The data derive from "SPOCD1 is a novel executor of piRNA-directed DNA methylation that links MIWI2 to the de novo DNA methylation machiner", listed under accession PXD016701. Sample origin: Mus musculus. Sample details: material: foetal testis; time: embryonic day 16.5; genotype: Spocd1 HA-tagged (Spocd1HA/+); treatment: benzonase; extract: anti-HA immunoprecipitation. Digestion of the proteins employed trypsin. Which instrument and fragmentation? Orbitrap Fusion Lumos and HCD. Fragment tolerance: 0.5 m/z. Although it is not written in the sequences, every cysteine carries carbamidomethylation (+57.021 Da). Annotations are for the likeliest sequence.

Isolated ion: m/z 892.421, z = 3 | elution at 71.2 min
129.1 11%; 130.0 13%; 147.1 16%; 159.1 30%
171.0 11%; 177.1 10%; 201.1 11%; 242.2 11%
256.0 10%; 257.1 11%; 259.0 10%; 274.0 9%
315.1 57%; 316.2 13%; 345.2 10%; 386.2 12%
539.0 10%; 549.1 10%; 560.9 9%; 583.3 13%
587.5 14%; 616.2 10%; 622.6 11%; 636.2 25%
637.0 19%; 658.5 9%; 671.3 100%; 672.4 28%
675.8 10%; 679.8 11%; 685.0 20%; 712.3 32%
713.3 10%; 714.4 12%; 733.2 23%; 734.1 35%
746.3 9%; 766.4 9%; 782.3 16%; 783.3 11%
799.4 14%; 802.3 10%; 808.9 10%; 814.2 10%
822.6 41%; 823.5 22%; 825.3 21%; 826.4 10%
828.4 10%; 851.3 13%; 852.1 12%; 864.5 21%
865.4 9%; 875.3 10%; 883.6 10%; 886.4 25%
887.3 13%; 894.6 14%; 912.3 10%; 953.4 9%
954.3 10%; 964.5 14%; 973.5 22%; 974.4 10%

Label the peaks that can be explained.
147.1 = y(1) +K | 315.1 = y(3) +PA | 386.2 = y(4) +A | 671.3 = y(7) +PST | 799.4 = y(8) +Q | 973.5 = y(10) +SS | 746.3 = y(14) 2+ | 274.0 = b(2) +WS | 345.2 = b(3) +A | 828.4 = b(7) | 714.4 = b(12) 2+ | 130.0 = y(1)-NH3 | 782.3 = y(8)-NH3 | 256.0 = b(2)-H2O | 159.1 = imm(W) | 672.4 = y(7) 13C | 974.4 = y(10) 13C

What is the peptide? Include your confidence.
WSAEEPKEEVELQM(ox)SSQPSTAPAK
Match confidence: secure, 99%
Alternatives: none close

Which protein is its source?
Developmental pluripotency-associated protein 4 (Dppa4, Q8CCG4), residues 9 to 32.